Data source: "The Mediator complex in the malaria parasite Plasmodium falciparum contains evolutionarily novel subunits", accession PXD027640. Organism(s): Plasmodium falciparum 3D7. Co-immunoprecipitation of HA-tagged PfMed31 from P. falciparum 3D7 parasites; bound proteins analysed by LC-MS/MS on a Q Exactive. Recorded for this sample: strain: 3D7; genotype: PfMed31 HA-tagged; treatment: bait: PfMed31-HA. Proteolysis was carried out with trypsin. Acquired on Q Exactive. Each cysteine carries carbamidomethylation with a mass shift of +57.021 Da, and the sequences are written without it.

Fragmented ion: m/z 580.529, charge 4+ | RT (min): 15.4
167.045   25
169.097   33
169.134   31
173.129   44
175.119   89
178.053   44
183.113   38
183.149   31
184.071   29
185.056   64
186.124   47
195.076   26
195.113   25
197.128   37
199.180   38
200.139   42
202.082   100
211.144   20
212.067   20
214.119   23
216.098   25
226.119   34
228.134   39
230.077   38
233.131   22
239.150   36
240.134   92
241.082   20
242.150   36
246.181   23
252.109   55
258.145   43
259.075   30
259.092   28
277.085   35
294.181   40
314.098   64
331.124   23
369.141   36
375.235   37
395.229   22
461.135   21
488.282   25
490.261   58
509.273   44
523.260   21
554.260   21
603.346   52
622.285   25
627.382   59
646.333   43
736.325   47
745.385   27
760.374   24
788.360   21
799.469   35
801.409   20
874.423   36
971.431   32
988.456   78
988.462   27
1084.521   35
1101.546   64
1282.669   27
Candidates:
1. SNEM[+15.9949]IQKEEILNNNHNTFK [firm]
Modifications: oxidation on M4
Bond coverage: 10 of 18
Species: Plasmodium falciparum
Peak labels: 202.082 = b2; 314.098 = b3-NH3; 185.056 = b2-NH3; 1101.546 = y9; 509.273 = y4; 646.333 = y5; 294.181 = y2; 874.423 = y7; 1084.521 = y9-NH3; 971.431 = y8-NH3; 184.071 = b2-H2O; 988.462 = y8; 760.374 = y6; 331.124 = b3; 395.229 = y3; 461.135 = b4-NH3